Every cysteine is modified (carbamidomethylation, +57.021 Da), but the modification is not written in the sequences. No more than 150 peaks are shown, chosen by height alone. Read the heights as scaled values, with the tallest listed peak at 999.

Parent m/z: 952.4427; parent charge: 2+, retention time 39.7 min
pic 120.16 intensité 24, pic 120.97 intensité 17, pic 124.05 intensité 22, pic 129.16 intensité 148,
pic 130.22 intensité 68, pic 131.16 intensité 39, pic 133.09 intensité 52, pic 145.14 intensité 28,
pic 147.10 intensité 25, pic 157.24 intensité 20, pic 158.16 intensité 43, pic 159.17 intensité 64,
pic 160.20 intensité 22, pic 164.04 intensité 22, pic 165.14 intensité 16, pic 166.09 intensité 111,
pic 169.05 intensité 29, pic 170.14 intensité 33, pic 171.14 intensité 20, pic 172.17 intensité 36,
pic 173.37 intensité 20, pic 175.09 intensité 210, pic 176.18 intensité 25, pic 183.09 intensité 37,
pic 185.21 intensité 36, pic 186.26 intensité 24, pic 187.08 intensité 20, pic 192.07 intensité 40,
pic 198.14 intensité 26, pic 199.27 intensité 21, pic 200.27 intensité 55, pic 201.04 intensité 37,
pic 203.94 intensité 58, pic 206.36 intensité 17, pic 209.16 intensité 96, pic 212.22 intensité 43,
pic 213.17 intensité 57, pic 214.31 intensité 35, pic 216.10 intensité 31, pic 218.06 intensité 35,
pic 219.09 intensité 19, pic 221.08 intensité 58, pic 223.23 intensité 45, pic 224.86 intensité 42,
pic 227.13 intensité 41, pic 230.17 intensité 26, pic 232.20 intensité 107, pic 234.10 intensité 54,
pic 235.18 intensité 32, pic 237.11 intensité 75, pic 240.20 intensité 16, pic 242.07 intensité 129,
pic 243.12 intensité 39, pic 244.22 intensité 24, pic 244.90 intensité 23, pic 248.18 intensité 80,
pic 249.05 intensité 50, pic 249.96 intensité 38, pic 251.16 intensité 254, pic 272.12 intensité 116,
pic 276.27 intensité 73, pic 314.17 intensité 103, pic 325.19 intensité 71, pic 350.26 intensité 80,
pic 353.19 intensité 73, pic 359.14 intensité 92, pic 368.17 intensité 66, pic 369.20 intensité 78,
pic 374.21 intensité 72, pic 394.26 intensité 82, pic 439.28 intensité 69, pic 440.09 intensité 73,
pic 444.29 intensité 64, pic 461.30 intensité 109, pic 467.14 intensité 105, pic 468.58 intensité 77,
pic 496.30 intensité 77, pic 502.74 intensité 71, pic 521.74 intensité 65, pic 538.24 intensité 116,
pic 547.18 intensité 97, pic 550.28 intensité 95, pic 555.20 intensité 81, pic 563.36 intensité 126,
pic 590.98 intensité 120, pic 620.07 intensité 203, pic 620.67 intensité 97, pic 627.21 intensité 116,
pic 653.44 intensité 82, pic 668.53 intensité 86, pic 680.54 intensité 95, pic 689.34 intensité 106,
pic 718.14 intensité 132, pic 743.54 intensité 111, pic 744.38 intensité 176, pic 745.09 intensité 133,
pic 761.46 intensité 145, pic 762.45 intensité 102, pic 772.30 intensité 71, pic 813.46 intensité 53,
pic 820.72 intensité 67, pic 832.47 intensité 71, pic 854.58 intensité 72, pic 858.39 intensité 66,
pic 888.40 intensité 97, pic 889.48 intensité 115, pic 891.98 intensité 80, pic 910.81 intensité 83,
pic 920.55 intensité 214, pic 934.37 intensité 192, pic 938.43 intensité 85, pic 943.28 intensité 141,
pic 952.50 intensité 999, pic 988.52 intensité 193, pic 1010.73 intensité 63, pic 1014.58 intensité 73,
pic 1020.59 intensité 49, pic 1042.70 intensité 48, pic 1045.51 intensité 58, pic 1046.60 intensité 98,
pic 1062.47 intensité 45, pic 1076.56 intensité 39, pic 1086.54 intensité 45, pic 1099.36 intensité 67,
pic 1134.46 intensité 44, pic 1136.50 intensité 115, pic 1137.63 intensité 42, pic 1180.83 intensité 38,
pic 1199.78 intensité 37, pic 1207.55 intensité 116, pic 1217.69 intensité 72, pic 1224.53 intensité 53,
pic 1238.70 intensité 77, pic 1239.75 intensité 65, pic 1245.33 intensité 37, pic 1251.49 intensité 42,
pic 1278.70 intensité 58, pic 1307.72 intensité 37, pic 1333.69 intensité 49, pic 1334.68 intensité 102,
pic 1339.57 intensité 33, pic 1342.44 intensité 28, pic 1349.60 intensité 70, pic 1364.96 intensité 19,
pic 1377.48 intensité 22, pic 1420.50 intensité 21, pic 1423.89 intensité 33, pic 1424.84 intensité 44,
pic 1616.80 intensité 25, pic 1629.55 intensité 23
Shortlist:
  IQAGNAAAAGDSDAWEQTK, 90%
Mods: none; Calculated monoisotopic mass: 1902.8708 Da; Error: +0.0 ppm; Bonds covered: 8 of 18; Source protein: ATPase associated with various cellular activities (MSMEG_4583, A0R114); Residues: 98-116; Organism: Mycolicibacterium smegmatis; Observed mass: 1902.871 Da; Order not shown by the fragments: I1-Q2, A3-N5, G10-Q17
What each peak is: 147.10 y1 | 248.18 y2 | 1136.50 y10 | 1207.55 y11 | 1278.70 y12 | 1349.60 y13 | 1420.50 y14 | 242.07 b2 | 555.20 b6 | 129.16 y1-H2O | 230.17 y2-H2O | 1062.47 y9-NH3 | 353.19 b4-NH3 | 467.14 b5-NH3 | 538.24 b6-NH3 | 943.28 p-H2O++ | 159.17 imm. W | 1137.63 y10 M+1

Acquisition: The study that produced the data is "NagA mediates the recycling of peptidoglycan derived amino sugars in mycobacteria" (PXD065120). Species of origin: Mycolicibacterium smegmatis. Cells grown in 7H9 to OD600 0.8, lysed by lysozyme, bead-beating and sonication; proteins run briefly on SDS-PAGE, in-gel trypsin digestion; nanoLC on Orbitrap Fusion, HCD, label-free. Sample conditions: material: whole cells; medium: Middlebrook 7H9; time: mid-exponential phase (OD600 0.8); genotype: nagA deletion mutant. The proteins underwent trypsin digestion. Mass spectrometer: Orbitrap Fusion. Expect fragment mass errors of up to 0.5 m/z.